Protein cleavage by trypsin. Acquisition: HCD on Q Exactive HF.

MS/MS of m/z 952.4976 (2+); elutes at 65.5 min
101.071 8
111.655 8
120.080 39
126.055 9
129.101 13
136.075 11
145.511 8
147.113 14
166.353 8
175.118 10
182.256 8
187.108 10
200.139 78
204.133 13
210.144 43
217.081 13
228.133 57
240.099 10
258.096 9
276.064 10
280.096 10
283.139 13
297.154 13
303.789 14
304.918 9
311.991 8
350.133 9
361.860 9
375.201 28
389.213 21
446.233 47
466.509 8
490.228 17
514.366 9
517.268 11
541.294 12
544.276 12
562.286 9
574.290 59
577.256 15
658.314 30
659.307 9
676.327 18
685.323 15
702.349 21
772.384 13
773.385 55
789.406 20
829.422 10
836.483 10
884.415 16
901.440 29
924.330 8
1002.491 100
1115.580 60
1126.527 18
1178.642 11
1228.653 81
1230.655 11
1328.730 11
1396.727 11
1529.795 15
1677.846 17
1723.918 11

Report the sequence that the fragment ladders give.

Precursor at m/z 952.4976 and 2+, hence neutral mass 1902.981 Da.

y ladder as read from the C-terminus, with water plus a proton (19.018) as the base:
y1 147.113: +128.095 = K
y2 204.133: +57.020 = G
y 389.213: +185.080 = possibly A + N, or G + Q
y 446.233: +57.020 = G
y 517.268: +71.035 = A
y 574.290: +57.022 = G
y 702.349: +128.059 = Q
y 773.385: +71.036 = A
y 901.440: +128.055 = Q
y 1002.491: +101.051 = T
y 1115.580: +113.089 = L/I
y 1228.653: +113.073 = L/I
y 1529.795: +301.142 = an unread stretch
Step from the final y ion to the whole peptide (MH+): 374.19 = an unread stretch

The b series goes from the N-terminus, and its starting value is a proton (1.007):
b2 228.133: +227.126 = possibly A + R, or L/I + N, or Q + V
b3 375.201: +147.068 = F
b4 490.228: +115.027 = D
b5 577.256: +87.028 = S
b6 676.327: +99.071 = V
b7 789.406: +113.079 = L/I

Reading, N- to C-terminus: [gap 227.126]FDSVLLTQAQGAG[gap 185.080]GK (unresolved stretches are given as masses). Read L as L or I.

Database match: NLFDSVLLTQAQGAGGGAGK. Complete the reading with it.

Gap 227.126 -> NL (227.127)
Gap 185.080 -> GGA (185.080)
The peptide's calculated mass is 1902.980 Da.

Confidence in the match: 0.99
Fragment assignments: imm. Q = 101.071 | imm. F = 120.080 | y1-H2O+ = 129.101 | y1+ = 147.113 | y2-NH3+ = 187.108 | a2+ = 200.139 | y2+ = 204.133 | b2+ = 228.133 | internal FDS = 350.133 | b3+ = 375.201 | y5+ = 389.213 | y6+ = 446.233 | b4+ = 490.228 | y7+ = 517.268 | y8+ = 574.290 | b5+ = 577.256 | b6-H2O+ = 658.314 | b6-NH3+ = 659.307 | b6+ = 676.327 | y9-NH3+ = 685.323 | y9+ = 702.349 | b7-NH3+ = 772.384 | y10+ = 773.385 | b7+ = 789.406 | y11-NH3+ = 884.415 | y11+ = 901.440 | y12+ = 1002.491 | y13+ = 1115.580 | y14+ = 1228.653 | y16-H2O+ = 1396.727 | y17+ = 1529.795